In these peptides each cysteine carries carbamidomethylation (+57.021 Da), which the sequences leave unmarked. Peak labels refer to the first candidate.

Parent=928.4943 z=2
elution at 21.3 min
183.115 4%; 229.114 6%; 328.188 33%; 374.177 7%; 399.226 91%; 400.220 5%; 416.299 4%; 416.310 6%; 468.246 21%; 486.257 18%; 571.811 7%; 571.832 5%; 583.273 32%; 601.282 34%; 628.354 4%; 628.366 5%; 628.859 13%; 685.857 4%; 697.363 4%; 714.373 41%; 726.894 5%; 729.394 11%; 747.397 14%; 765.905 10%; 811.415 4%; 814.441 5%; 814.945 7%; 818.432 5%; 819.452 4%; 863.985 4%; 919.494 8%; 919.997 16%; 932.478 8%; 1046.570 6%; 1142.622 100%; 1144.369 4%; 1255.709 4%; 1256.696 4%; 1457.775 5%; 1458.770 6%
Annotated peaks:
m/z 416.299: y3+ +KIR
m/z 747.397: y6+ +SED
m/z 818.432: y7+ +A
m/z 932.478: y8+ +N
m/z 1142.622: y10+ +PL
m/z 571.811: y10++
m/z 1255.709: y11+ +I
m/z 628.354: y11++
m/z 685.857: y12++ +D
m/z 1457.775: y13+ +S
m/z 729.394: y13++
m/z 814.441: y15++ +VA
m/z 863.985: y16++ +V
m/z 229.114: b2+ +[+42.0106]-SV
m/z 328.188: b3+ +V
m/z 399.226: b4+ +A
m/z 486.257: b5+ +S
m/z 601.282: b6+ +D
m/z 714.373: b7+ +I
m/z 811.415: b8+ +P
m/z 468.246: b5-H2O+
m/z 583.273: b6-H2O+
m/z 919.494: prec-H2O++
m/z 814.945: y15++ isotope
m/z 919.997: prec-H2O++ isotope
m/z 1458.770: y13+ isotope
Plausible peptides:
1) [+42.0106]-SVVASDIPLNASEDKIR (confident, 99%)
Modified residues: acetylation on the N-terminus; Precursor error: +2.9 ppm; Share of listed intensity explained: 86%; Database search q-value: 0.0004; Observed mass: 1854.974 Da

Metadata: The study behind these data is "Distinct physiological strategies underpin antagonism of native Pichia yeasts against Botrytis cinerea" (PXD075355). The study's record names Pichia kudriavzevii and Pichia kluyveri. Experimental condition: material: cells from culture; treatment: mono-culture. The proteins had been digested by trypsin. The mass spectrometer was timsTOF Pro.